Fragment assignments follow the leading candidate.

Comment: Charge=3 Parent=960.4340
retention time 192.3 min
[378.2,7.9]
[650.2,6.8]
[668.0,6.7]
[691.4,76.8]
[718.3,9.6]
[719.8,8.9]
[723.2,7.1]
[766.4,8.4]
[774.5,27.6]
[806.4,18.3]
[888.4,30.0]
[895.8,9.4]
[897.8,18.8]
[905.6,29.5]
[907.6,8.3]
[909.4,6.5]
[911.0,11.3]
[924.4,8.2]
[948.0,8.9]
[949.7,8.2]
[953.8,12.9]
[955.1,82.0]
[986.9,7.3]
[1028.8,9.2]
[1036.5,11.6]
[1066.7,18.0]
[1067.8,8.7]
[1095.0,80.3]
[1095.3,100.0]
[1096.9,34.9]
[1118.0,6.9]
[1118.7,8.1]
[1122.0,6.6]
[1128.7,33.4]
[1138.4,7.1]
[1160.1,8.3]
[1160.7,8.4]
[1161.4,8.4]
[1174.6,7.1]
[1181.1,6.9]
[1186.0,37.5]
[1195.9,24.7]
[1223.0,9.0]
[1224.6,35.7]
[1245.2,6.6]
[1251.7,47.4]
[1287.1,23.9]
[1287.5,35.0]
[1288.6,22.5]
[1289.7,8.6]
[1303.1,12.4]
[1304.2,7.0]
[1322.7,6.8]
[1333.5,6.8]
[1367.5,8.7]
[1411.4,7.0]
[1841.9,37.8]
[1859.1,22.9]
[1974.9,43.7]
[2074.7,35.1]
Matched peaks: y3 378.2; y6 691.4; y12^2 718.3; b11^2 723.2; y13^2 774.5; y7 806.4; y8-NH3 888.4; y15-H2O^2 or y15-NH3^2 895.8; y8 905.6; b7 909.4; b16-H2O^2 or b16-NH3^2 1028.8; y9 1036.5; b17^2 1095.3; b18^2 1138.4; y19^2 1160.1; b19-H2O^2 1186.0; y20^2 1224.6; b20^2 1251.7; b21^2 1287.1; y11 1287.5; y11 13C 1288.6; b22^2 1367.5; b15 1974.9
Best match: RC(+57.02)DEYGQYMELFNHMVDSILAC(+57.02)K, 0.99
PTMs: carbamidomethylation on C2 and carbamidomethylation on C22; Elemental formula: C123H187N33O39S4; Mass error: +8.8 ppm; Share of listed intensity explained: 50%; Bond coverage: 14 of 22; From protein: 6-oxocyclohex-1-ene-1-carbonyl-CoA hydratase (oah, K0NCL4); Position in protein: 114-136; Precursor neutral mass: 2878.280 Da; Order not fixed by the main ion series: R1-D3, Y5-Q7, Y8-E10, N13-H14

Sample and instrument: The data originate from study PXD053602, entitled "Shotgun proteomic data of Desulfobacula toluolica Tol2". The sample is from Desulfobacula toluolica Tol2. Experimental condition: strain: Tol2; material: cells. Protease for the digest: trypsin. What were the spectra measured on? Bruker Daltonics amaZon series. MS2 resolution: low (0.5 m/z tolerance).